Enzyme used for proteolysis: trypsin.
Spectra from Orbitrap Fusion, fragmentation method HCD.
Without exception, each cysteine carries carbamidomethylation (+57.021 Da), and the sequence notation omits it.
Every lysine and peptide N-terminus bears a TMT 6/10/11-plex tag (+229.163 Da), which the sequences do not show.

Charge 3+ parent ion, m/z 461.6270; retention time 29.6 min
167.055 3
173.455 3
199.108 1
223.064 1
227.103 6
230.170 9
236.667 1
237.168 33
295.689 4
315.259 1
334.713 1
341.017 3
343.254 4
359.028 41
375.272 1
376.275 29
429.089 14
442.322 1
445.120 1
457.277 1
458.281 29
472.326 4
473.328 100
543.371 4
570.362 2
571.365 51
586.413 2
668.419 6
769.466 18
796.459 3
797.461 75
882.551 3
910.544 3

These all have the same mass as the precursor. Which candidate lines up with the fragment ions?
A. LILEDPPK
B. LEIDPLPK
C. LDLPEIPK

Option C.

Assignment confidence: 99%
Peak assignments: internal PE-CO = 199.108 | internal PE = 227.103 | cleaved tag = 230.170 | y2 2+ = 237.168 | a1 = 315.259 | b1 = 343.254 | y1 = 376.275 | b2 = 458.281 | y2 = 473.328 | a3 = 543.371 | b3 = 571.365 | y3 = 586.413 | b4 = 668.419 | a5 = 769.466 | b5 = 797.461 | a6 = 882.551 | b6 = 910.544